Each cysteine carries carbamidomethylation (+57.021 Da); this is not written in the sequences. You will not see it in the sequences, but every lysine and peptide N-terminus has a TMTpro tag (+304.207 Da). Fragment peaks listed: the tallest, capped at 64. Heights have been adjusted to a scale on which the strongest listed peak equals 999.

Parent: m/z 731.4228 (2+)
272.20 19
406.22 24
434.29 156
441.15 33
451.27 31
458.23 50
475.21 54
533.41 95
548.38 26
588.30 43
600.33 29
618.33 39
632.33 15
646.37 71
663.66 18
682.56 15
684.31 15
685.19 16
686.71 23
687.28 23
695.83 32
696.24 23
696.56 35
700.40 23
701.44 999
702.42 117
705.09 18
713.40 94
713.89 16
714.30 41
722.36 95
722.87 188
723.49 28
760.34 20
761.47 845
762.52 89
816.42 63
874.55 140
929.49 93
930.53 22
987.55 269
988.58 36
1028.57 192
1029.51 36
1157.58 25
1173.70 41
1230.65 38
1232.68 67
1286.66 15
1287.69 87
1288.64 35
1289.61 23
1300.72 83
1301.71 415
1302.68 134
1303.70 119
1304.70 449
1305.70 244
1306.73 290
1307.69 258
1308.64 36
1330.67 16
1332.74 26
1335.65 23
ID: EVLDLIWNR
Chance of being right: 99%
Modified residues: only the fixed ones
Cleavages seen: 8 of 8
Observed mass: 1460.831 Da
Peak annotations:
272.20 19 none
406.22 24 a1
434.29 156 b1
441.15 33 none
451.27 31 none
458.23 50 y3-NH3
475.21 54 y3
533.41 95 b2
548.38 26 none
588.30 43 y4
600.33 29 none
618.33 39 a3
632.33 15 none
646.37 71 b3
663.66 18 none
682.56 15 none
684.31 15 none
685.19 16 none
686.71 23 none
687.28 23 none
695.83 32 none
696.24 23 none
696.56 35 none
700.40 23 none
701.44 999 y5
702.42 117 y5+i
705.09 18 none
713.40 94 none
713.89 16 none
714.30 41 none
722.36 95 precursor-H2O^2
722.87 188 none
723.49 28 none
760.34 20 none
761.47 845 b4
762.52 89 b4+i
816.42 63 y6
874.55 140 b5
929.49 93 y7
930.53 22 y7+i
987.55 269 b6
988.58 36 b6+i
1028.57 192 y8
1029.51 36 y8+i
1157.58 25 none
1173.70 41 b7
1230.65 38 none
1232.68 67 none
1286.66 15 none
1287.69 87 b8
1288.64 35 b8+i
1289.61 23 none
1300.72 83 none
1301.71 415 none
1302.68 134 none
1303.70 119 none
1304.70 449 none
1305.70 244 none
1306.73 290 none
1307.69 258 none
1308.64 36 none
1330.67 16 none
1332.74 26 none
1335.65 23 none

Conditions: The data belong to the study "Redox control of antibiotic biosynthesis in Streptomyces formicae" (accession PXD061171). The sample is from Streptomyces formicae. Sample conditions: material: whole-cell biomass; medium: SFM agar; time: 5 days growth. The peptides come from proteins digested with trypsin. For these measurements the instrument was Orbitrap Eclipse and fragmentation was done by CID. Low-resolution MS/MS; allow 0.5 m/z on fragment masses.